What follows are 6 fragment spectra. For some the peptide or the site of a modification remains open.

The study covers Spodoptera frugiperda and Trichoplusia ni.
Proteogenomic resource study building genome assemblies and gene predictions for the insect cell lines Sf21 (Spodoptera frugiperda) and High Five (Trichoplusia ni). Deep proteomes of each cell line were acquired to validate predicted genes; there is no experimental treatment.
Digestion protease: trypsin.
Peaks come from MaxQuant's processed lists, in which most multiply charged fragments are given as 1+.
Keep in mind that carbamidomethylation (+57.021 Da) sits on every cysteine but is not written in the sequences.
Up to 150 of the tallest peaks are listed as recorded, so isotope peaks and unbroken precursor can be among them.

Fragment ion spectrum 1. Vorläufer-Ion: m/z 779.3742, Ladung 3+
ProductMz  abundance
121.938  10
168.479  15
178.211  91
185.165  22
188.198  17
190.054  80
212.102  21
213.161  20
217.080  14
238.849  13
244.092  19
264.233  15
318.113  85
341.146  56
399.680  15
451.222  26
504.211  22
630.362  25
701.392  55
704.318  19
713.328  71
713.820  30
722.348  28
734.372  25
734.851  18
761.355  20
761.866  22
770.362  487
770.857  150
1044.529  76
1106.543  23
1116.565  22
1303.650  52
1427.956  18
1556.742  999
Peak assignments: 630.362 y(5); 701.392 y(6); 1044.529 y(9); 1303.650 y(12); 190.054 b(1); 318.113 b(2)
Top candidate: [+42.0106]-M[+15.9949]QIPNEYVSTAEDVADQVIR (strong, 90%)
Elemental formula: C99H158N26O37S
Intensity explained: 14%
Source protein: Surfeit locus protein 4 homolog (LOC113494607, A0A7E5VKJ6)
Stretches of unproven order: I3-V8, S9-A11, E12-V14, D16-R20

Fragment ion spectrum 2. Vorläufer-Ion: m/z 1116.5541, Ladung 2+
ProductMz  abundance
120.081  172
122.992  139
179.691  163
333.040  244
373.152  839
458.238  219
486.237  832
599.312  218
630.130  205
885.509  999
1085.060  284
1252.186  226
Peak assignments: 885.509 y(8); 373.152 b(3); 486.237 b(4); 599.312 b(5); 458.238 a(4); 120.081 imm F
Top candidate: [-17.0265]-QNFLLFDM[+15.9949]TTHPLTDNVVK (weak, 60%)

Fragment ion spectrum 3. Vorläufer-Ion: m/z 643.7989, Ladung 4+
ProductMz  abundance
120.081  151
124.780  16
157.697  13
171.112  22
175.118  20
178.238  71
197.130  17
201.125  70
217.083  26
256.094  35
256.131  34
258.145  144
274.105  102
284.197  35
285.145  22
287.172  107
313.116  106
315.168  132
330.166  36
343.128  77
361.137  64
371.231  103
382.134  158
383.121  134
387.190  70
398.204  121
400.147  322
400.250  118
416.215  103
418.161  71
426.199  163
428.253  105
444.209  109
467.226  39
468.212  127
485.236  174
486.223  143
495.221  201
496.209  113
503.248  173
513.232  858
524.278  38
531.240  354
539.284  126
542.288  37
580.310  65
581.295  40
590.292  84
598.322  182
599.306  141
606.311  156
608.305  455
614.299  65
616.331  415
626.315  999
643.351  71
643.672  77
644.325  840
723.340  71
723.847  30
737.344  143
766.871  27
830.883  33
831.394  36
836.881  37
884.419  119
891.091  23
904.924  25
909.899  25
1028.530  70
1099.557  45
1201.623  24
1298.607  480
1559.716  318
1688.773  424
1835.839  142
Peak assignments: 606.311 y(5); 737.344 y(6); 884.419 y(7); 836.881 y(14)^2+; 1298.607 b(11); 723.340 b(12)^2+; 1559.716 b(13); 1688.773 b(14); 1835.839 b(15); 258.145 y(2)-NH3; 909.899 b(15)-NH3^2+; 284.197 internal-GLI; 120.081 imm F; 723.847 b(12)^2+ 13C
Top candidate: ENDRNRDGLIDFNEFMTETQK (strong, 90%)
Elemental formula: C107H166N32O40S
Intensity explained: 21%
Source protein: Nucleobindin-2 isoform X1 (LOC113493950, A0A7E5VHL9)
Stretches of unproven order: E1-D7, G8-D11, T17-K21

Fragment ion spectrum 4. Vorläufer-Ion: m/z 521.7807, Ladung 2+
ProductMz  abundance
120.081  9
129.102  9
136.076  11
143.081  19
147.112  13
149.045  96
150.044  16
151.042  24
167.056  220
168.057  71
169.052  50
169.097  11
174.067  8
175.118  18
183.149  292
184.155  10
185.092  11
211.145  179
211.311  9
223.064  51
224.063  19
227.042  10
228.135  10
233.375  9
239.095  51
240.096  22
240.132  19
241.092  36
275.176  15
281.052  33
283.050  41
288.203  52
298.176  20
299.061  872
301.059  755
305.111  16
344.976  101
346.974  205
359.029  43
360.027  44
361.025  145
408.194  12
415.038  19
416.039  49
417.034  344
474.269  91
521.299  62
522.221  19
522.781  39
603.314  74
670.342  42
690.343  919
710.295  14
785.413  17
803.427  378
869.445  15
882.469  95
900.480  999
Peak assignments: 175.118 y(1); 288.203 y(2); 474.269 y(4); 603.314 y(5); 690.343 y(6); 803.427 y(7); 900.480 y(8); 143.081 b(2); 240.132 b(3); 785.413 y(7)-H2O; 882.469 y(8)-H2O; 169.097 internal-AP; 183.149 internal-PL-CO; 211.145 internal-PL; 298.176 internal-PLS; 184.155 internal-PL-CO 13C
Top candidate: AAPLSEGELR (very strong, 99%)
Elemental formula: C44H75N13O16
Intensity explained: 47%
Stretches of unproven order: G7-E8

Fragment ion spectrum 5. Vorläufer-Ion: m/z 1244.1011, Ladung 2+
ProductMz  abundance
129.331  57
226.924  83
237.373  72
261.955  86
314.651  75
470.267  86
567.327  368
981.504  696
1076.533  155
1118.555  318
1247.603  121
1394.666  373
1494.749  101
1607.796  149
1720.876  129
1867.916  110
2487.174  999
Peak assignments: 470.267 y(4); 567.327 y(5); 981.504 y(9); 1118.555 y(10); 1247.603 y(11); 1394.666 y(12); 1607.796 y(14); 1720.876 y(15); 1867.916 y(16); 1076.533 y(20)^2+
Top candidate: GYDGVGAFLNVFEHPSETPPPTR (strong, 90%)
Elemental formula: C113H163N29O35
Intensity explained: 63%
Source protein: U1 small nuclear ribonucleoprotein 70 kDa (LOC113508865, A0A7E5X5P6)
Stretches of unproven order: G1-D3, G4-A7, N10-V11, P15-T18, P20-R23

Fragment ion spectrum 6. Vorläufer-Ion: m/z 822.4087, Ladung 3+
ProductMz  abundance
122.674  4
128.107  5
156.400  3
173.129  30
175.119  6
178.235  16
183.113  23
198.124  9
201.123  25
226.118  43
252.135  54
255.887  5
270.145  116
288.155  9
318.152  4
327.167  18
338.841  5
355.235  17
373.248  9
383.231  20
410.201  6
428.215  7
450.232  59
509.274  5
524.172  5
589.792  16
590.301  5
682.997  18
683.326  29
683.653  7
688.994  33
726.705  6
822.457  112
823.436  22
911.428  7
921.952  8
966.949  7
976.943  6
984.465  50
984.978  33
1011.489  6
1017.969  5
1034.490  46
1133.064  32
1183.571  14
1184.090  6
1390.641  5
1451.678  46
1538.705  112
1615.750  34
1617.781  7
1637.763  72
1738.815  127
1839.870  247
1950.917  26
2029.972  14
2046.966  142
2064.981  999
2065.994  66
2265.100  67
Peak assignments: 175.119 y(1); 450.232 y(4); 589.792 y(11)^2+; 1451.678 y(14); 1538.705 y(15); 1637.763 y(16); 1738.815 y(17); 1839.870 y(18); 984.465 y(19)^2+; 2064.981 y(20); 2265.100 y(22); 1183.571 y(23)^2+; 201.123 b(2); 288.155 b(3); 911.428 y(18)-H2O^2+; 1950.917 y(19)-NH3; 2046.966 y(20)-H2O; 183.113 b(2)-H2O; 270.145 b(3)-H2O; 383.231 b(4)-H2O; 173.129 a(2); 198.124 internal-PQ-CO; 226.118 internal-PQ; 327.167 internal-PQT; 428.215 internal-PQTT; 2065.994 y(20) 13C
Top candidate: VTSLPQTTVSGSEGASIREDSTSR (strong, 90%)
Elemental formula: C99H169N31O42
Intensity explained: 80%
Source protein: Ubiquitin conjugation factor E4 B (LOC113507644, A0A7E5X0Y2)
Stretches of unproven order: G11-E13, G14-D20, S21-S23